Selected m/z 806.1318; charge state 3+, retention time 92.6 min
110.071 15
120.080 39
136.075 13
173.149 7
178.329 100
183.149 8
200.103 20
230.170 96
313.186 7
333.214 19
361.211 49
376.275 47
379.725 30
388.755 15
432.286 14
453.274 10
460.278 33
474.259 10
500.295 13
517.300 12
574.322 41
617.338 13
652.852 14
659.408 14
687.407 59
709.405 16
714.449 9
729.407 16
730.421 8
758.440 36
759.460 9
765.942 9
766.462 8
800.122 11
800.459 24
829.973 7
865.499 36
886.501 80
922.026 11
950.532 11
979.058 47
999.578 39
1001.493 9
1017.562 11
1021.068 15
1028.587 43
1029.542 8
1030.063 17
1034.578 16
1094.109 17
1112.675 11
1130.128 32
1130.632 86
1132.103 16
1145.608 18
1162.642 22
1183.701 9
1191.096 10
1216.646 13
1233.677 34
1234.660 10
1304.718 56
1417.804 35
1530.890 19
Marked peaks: 230.170 intact tag, 886.501 b7, 687.407 b5, 1304.718 y9, 361.211 b1, 979.058 y16++, 376.275 y1, 1028.587 y17++, 574.322 b4, 999.578 b8, 865.499 y13++, 758.440 b6, 1417.804 y10, 1233.677 y8, 460.278 b2, 800.459 parent-NH3+++, 1162.642 y7, 200.103 AQ internal, 1530.890 y11, 333.214 a1, 1145.608 y7-NH3, 1034.578 y6, 709.405 y10++, 1021.068 b17++, 388.755 y4++, 432.286 a2, 659.408 a5, 652.852 y9++, 617.338 y8++, 1216.646 y8-NH3, 517.300 b3, 1017.562 y6-NH3, 922.026 y14++, 950.532 y15++, 800.122 parent-H2O+++, 1112.675 b9, 453.274 y5++, 1183.701 b10, 765.942 y11++, 829.973 y12++, 313.186 IAQ internal
ID: (+229.16)-MVGGIAQIIAAQEEMLRK(+229.16)
Confidence in the match: very strong
Close rivals: nothing close
PTMs: a TMT 6/10/11-plex tag on the N-terminus and a TMT 6/10/11-plex tag on K18
Share of listed intensity explained: 69%
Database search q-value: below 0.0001
Species: Homo sapiens
Residues whose order the peaks leave open: M15-R17

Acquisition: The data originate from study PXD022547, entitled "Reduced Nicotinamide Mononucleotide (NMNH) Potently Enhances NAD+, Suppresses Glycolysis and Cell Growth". The sample was taken from Homo sapiens. Conditions of this sample: material: cultured cells. Digestion protease: trypsin. Which instrument and fragmentation? Orbitrap Fusion Lumos and HCD.